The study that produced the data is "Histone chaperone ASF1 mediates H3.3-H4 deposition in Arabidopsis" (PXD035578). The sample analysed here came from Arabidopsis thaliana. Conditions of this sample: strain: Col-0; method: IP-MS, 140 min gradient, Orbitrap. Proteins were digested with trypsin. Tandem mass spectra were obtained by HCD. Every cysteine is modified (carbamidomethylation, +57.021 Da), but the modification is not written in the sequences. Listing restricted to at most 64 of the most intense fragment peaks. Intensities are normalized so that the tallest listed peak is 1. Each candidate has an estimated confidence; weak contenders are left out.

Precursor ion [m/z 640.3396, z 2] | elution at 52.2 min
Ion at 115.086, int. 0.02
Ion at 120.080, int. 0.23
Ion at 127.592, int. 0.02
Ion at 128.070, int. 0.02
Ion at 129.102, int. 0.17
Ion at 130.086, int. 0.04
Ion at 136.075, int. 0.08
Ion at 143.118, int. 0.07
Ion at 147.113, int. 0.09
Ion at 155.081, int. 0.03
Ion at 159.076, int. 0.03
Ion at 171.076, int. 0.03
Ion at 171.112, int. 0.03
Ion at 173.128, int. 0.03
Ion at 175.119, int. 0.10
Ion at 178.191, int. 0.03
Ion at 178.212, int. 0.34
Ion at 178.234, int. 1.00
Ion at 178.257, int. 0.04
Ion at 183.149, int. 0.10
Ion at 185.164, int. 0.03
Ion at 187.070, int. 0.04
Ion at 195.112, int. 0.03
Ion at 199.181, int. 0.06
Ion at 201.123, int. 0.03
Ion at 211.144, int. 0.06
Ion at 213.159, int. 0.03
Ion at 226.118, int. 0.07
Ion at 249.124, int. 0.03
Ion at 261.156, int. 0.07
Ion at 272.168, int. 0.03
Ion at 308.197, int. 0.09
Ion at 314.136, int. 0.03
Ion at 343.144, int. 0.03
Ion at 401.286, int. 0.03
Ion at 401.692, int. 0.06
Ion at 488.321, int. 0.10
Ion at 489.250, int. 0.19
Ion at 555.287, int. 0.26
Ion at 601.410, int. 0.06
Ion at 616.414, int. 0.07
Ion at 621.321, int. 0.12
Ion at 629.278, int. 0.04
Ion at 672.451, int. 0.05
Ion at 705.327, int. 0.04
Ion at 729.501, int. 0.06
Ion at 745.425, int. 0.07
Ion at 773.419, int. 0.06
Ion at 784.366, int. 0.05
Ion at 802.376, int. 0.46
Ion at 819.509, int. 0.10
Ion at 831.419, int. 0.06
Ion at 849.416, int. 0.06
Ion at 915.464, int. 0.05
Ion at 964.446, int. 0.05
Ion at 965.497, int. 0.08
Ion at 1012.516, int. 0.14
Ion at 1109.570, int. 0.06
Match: VAPPIPSEPMNK
Chance of being right: 99%
Mass error: +0.3 ppm | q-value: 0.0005 | Measured neutral mass: 1278.665 Da | Stretches of unproven order: V1-A2, S7-E8, P9-M10
What each peak is:
- 802.376: y7
- 555.287: y10++
- 489.250: y4
- 129.102: y1-H2O
- 1012.516: y9
- 621.321: internal PPIPSE
- 147.113: y1
- 308.197: internal PPI
- 261.156: y2
- 143.118: a2
- 773.419: b8-H2O
- 401.692: y7++
- 1109.570: y10
- 784.366: y7-H2O
- 915.464: y8
- 130.086: y1-NH3
- 705.327: y6
- 314.136: internal PSE
- 343.144: internal PMN
- 171.112: b2